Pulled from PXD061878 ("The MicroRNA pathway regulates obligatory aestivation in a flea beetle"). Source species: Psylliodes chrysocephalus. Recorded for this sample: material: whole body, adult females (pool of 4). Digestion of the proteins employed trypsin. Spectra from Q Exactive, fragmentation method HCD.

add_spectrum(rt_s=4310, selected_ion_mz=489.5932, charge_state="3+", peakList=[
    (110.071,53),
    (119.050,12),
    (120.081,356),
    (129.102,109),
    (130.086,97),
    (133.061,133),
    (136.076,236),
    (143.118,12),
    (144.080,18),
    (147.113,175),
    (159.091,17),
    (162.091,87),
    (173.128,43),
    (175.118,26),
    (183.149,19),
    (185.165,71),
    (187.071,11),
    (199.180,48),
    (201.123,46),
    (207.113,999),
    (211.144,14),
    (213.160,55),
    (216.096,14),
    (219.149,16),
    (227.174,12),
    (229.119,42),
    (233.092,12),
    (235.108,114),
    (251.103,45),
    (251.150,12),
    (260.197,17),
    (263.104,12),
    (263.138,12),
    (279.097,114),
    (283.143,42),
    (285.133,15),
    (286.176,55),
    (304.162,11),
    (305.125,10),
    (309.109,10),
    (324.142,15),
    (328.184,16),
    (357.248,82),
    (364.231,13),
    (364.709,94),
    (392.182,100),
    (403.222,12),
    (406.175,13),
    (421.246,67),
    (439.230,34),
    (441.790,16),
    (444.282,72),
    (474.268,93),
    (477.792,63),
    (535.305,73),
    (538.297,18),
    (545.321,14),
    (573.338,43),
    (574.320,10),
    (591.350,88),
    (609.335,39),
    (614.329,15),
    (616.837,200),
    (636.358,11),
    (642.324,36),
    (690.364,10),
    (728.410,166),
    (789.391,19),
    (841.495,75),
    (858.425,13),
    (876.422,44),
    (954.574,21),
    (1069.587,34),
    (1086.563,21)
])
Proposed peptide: SFYDLLHFSPLK, probability 99%
PTMs: none
Formula: C72H103N15O18
Explained intensity: 78%
Bond coverage: 11 of 11
Protein: Vacuolar protein sorting-associated protein (PSYICH_LOCUS2073, A0A9P0CGT8)
Residues: 2823-2834
Organism: Psylliodes chrysocephalus
Neutral mass: 1465.758 Da
Assignments: 110.071 imm H; 120.081 imm F; 129.102 y1-H2O; 130.086 y1-NH3; 136.076 imm Y; 147.113 y1; 183.149 int(PL-CO); 199.180 int(LL-CO); 201.123 int(DL-CO); 207.113 a2; 211.144 int(PL); 227.174 int(LL); 229.119 int(DL); 235.108 b2; 251.103 int(YD-CO); 251.150 int(LH); 260.197 y2; 279.097 int(YD); 285.133 int(HF); 357.248 y3; 364.231 int(LLH); 364.709 y6^2; 392.182 int(YDL); 421.246 y7^2; 444.282 y4; 477.792 y8^2; 535.305 y9^2; 573.338 y5-H2O; 574.320 y5-NH3; 591.350 y5; 616.837 y10^2; 690.364 y11^2; 728.410 y6; 841.495 y7; 858.425 b7-H2O; 876.422 b7; 954.574 y8; 1069.587 y9